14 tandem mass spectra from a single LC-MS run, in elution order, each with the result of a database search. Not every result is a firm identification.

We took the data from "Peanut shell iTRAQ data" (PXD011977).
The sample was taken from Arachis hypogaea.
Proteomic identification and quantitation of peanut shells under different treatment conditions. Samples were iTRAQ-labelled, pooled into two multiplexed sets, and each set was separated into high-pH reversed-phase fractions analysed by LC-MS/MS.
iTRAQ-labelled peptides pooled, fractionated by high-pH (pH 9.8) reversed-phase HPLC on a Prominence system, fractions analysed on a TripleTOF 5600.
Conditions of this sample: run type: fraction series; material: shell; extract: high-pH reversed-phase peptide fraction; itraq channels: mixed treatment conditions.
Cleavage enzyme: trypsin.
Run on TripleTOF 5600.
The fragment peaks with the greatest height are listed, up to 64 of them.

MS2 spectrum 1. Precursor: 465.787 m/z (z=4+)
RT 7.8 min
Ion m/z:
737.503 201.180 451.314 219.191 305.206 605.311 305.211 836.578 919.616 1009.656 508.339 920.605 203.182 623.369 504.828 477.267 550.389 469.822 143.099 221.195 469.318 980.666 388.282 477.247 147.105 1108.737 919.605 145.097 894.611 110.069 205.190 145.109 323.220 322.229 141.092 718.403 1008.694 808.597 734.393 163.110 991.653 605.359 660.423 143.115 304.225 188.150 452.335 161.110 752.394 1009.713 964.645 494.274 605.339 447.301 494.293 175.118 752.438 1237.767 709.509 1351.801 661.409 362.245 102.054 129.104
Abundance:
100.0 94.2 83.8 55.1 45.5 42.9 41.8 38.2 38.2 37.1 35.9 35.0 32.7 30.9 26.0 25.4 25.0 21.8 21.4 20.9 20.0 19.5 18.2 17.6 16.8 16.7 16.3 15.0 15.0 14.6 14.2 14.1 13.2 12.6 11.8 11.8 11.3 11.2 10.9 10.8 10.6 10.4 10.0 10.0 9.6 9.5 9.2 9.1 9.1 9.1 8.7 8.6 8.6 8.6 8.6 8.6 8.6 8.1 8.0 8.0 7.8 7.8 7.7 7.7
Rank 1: no peptide assigned

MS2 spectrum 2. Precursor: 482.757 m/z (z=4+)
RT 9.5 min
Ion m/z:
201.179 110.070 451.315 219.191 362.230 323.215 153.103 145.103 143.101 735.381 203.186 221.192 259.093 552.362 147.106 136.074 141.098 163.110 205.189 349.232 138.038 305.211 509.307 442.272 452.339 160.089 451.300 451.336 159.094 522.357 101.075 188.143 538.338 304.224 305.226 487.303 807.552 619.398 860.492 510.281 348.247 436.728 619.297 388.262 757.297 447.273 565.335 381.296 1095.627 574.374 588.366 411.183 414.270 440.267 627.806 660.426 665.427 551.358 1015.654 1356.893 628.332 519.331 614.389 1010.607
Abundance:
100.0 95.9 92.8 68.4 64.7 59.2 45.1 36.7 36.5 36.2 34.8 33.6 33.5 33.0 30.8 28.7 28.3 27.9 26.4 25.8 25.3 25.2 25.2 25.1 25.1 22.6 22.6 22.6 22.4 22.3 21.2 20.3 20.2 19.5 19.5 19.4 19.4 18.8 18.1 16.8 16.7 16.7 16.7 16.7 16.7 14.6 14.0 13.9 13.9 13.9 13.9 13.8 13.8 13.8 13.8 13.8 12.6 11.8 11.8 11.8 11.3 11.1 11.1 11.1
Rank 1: no reliable match

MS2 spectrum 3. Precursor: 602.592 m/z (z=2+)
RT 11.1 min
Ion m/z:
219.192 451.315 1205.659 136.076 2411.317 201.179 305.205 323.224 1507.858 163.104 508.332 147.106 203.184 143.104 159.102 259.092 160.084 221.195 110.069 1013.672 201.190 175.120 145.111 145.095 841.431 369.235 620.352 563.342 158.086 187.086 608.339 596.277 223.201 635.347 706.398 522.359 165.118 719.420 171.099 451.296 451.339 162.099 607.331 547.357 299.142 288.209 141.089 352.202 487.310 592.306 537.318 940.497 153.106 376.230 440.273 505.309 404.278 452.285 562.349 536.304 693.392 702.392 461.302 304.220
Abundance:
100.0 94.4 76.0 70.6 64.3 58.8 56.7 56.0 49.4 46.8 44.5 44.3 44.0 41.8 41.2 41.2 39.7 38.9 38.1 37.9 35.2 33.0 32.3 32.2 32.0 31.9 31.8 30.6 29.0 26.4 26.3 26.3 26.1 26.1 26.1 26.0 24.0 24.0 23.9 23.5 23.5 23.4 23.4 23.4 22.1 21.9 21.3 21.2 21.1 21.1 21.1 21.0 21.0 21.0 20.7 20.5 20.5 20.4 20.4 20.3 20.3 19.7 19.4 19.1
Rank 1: unknown

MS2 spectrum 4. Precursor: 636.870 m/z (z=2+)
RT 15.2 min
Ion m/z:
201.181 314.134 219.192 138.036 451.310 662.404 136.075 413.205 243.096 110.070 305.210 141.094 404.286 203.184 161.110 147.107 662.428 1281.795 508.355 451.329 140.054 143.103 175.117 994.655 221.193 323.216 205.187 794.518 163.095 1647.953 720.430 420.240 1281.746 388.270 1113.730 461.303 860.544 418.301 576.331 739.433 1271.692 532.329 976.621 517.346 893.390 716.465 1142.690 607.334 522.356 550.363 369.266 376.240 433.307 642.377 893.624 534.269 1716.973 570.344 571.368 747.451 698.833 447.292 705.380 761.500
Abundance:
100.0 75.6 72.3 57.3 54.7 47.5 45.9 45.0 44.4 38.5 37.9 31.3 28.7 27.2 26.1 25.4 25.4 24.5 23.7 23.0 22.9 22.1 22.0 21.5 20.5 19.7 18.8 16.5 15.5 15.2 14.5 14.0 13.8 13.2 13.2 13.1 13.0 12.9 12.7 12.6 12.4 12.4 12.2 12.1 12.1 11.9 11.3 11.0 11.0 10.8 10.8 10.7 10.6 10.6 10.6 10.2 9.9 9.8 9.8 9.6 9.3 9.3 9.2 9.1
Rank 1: (ac)-AEAVVVPNK(itraq8)
Certainty: 40%
Not ruled out: none
Labelled peaks: 243.096 b2 | 305.210 cleaved tag | 314.134 b3 | 413.205 b4 | 433.307 y1-18 | 451.310 y1 | 662.404 y3 | 860.544 y5 | 1142.690 y8-17

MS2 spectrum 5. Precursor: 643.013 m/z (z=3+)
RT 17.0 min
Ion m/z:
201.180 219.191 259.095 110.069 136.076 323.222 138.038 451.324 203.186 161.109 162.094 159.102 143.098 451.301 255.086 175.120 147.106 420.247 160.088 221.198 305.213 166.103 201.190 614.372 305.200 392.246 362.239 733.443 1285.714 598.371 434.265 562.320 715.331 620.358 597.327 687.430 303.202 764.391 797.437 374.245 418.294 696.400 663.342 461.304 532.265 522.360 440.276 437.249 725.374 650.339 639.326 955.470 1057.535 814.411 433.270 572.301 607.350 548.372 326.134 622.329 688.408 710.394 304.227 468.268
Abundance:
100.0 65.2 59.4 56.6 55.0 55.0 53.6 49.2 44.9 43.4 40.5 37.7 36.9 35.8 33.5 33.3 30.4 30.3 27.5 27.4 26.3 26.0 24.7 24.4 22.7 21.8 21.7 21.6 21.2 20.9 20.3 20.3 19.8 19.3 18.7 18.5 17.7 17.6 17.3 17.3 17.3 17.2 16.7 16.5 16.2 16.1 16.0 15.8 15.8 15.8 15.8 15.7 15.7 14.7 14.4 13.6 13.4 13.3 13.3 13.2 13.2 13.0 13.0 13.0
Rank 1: not identified

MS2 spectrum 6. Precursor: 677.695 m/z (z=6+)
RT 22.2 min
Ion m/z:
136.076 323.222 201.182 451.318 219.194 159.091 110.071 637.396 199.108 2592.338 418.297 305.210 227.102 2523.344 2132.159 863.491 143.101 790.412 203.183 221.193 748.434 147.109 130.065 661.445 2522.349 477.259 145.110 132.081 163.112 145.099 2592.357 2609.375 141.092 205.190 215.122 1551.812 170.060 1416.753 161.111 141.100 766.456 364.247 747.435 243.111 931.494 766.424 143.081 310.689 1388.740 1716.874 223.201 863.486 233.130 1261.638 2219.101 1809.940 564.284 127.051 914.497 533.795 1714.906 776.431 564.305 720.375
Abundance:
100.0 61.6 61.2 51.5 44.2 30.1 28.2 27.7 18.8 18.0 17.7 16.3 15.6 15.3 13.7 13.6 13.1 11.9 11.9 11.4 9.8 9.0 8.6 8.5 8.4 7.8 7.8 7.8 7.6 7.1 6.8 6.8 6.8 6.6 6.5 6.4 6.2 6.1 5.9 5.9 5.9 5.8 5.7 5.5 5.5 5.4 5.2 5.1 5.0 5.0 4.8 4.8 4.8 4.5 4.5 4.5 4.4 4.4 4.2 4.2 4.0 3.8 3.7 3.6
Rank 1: none found

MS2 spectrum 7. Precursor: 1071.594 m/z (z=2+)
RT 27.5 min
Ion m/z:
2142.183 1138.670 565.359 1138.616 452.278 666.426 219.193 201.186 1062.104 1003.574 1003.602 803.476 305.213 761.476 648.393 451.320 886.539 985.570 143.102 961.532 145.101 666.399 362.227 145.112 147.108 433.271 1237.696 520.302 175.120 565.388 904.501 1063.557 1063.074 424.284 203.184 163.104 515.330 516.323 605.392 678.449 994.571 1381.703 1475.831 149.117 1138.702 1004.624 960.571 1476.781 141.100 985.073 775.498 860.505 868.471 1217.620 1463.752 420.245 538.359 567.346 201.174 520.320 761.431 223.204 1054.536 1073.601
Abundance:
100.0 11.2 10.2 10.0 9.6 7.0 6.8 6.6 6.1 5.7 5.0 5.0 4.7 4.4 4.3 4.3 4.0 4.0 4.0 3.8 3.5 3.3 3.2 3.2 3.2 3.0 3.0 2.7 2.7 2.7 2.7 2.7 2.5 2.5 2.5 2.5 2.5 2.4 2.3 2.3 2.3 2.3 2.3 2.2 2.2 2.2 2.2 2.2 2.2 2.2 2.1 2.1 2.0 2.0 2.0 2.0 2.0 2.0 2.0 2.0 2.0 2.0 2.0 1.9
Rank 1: unidentified

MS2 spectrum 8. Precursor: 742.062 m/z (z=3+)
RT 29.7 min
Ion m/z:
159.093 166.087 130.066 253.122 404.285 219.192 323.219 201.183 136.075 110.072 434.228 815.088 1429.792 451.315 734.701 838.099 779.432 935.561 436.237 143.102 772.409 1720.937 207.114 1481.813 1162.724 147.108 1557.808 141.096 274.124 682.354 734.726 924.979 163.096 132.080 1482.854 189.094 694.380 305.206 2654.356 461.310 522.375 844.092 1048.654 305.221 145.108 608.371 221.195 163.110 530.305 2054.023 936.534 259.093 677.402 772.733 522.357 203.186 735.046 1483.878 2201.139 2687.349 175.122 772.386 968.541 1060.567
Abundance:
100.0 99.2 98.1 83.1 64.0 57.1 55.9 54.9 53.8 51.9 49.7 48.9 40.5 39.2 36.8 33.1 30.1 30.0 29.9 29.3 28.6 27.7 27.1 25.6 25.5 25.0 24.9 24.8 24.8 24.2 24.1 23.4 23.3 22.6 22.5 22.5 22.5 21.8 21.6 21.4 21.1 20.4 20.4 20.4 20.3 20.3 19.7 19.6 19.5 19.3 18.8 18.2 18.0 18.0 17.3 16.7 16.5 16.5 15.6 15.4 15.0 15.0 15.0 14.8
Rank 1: (itraq8)-ATAQMMVLTTQVDNLQR
Certainty: 30%
Not ruled out: (itraq8)-SASEGRYK(itraq8)DNDAFR (confidence 20%)
The evidence is split between these peptides.
Labelled peaks, taking the likeliest candidate: 175.122 y1 | 530.305 y4 | 924.979 y16(2+)

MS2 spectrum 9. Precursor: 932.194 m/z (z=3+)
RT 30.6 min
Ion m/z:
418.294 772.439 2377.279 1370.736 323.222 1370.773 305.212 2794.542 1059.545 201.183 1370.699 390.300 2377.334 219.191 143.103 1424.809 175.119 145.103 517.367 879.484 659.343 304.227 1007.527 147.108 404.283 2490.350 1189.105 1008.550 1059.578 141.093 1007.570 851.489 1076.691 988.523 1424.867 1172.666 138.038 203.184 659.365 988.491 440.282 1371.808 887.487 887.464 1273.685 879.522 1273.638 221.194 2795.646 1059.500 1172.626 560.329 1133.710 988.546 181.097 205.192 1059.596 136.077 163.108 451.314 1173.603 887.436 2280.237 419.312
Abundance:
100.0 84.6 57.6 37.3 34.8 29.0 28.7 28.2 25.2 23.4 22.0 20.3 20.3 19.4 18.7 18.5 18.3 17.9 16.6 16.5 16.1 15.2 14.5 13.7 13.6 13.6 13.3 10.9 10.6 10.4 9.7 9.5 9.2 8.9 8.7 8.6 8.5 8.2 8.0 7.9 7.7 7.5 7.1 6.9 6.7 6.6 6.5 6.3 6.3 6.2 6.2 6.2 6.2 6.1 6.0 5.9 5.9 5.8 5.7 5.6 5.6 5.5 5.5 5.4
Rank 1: unidentified

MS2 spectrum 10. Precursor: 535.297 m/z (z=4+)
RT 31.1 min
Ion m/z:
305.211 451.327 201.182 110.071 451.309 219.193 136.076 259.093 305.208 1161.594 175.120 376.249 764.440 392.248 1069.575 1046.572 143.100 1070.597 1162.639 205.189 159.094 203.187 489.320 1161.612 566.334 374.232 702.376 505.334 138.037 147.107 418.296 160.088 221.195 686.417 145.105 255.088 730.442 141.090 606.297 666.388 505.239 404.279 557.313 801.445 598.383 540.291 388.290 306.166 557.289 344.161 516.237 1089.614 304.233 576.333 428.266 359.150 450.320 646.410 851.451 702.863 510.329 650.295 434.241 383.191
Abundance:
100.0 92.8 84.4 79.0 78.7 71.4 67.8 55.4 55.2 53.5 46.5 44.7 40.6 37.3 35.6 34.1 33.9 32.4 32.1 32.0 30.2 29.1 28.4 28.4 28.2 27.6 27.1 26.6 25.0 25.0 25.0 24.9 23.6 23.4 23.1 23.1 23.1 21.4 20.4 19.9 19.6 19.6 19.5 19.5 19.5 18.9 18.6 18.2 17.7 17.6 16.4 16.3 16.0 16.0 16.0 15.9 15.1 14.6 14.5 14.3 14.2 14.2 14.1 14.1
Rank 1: (itraq8)-LRDEIDDIEHFK(itraq8)
Certainty: 45%
Not ruled out: none
Labelled peaks: 110.071 H immonium | 305.211 cleaved tag | 418.296 b1 | 451.327 y1 | 598.383 y2 | 702.376 b9(2+) | 801.445 b4-17 | 1046.572 b6 | 1161.612 b7

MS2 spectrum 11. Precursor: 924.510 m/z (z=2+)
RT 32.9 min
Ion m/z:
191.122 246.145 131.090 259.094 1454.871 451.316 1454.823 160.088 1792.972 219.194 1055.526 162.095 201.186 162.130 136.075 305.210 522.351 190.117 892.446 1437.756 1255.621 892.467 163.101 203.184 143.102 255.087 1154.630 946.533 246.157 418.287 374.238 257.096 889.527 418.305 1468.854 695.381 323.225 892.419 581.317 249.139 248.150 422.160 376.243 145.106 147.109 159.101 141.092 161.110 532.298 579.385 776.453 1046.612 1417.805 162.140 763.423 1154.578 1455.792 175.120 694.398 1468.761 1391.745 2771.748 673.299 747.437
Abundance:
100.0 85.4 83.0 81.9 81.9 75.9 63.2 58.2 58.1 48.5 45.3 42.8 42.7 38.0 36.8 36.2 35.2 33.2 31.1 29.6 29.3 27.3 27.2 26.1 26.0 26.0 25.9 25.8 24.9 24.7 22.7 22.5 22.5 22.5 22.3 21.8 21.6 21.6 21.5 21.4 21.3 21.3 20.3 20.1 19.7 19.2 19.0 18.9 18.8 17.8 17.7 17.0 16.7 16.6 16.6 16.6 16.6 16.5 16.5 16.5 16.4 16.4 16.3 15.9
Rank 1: (itraq8)-LEAGTLNSLGVENAR
Certainty: 30%
Not ruled out: (itraq8)-FEIGQQFENK(itraq8) (confidence 30%)
The evidence is split between these peptides.
Labelled peaks, taking the likeliest candidate: 175.120 y1 | 246.157 y2 | 418.305 b1 | 776.453 b5 | 889.527 b6

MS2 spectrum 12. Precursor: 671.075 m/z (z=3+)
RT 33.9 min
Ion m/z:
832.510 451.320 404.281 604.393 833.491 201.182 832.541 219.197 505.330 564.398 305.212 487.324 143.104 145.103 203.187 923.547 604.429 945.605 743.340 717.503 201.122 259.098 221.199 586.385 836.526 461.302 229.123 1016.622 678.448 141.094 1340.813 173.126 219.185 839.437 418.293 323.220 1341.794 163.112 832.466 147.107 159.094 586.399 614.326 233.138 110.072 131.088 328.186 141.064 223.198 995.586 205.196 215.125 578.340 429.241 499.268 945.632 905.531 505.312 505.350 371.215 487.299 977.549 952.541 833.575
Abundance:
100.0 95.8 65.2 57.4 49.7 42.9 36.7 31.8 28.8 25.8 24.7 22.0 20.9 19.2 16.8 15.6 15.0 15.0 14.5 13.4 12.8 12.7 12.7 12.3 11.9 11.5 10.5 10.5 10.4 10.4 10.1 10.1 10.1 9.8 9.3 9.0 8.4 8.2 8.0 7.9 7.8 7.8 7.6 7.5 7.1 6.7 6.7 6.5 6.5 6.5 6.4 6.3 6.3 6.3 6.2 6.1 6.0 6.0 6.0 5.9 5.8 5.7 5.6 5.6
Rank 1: unassigned

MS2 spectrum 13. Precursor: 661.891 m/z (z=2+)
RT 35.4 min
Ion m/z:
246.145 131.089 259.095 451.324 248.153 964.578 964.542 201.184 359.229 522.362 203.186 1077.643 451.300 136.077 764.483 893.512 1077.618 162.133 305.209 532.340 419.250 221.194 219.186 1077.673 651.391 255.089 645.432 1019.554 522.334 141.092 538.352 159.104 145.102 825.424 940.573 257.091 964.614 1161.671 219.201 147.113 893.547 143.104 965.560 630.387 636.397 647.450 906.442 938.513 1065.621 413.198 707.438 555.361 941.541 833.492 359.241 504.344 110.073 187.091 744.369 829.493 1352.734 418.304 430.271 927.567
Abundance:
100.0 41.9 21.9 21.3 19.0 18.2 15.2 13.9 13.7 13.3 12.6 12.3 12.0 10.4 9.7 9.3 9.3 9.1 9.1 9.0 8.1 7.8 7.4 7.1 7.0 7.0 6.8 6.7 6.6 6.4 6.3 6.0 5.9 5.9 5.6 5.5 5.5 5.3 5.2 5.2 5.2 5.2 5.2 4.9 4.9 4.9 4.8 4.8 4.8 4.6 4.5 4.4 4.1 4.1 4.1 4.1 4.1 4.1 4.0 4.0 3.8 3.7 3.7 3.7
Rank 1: (itraq8)-AM(ox)VALSALAR
Certainty: 30%
Not ruled out: none
Labelled peaks: 305.209 cleaved tag | 359.241 y3 | 430.271 y4 | 630.387 y6 | 893.512 b6 | 964.542 b7 | 1077.618 b8

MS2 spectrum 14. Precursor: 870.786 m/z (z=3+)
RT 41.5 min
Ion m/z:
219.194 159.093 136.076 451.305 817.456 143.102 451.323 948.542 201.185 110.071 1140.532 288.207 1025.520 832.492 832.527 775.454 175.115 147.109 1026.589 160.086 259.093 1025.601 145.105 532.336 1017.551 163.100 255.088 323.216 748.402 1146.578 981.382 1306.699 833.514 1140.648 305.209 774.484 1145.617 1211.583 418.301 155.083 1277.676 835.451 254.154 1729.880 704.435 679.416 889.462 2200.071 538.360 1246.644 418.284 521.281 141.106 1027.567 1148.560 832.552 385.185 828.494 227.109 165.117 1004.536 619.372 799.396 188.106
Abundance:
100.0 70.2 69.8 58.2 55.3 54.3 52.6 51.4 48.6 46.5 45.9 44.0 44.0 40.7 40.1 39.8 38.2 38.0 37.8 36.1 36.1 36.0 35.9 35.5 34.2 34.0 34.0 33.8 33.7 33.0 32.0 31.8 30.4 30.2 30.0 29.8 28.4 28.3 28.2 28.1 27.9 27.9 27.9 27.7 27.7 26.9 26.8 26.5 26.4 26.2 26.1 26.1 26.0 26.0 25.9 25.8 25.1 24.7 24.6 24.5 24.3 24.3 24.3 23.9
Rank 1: not identified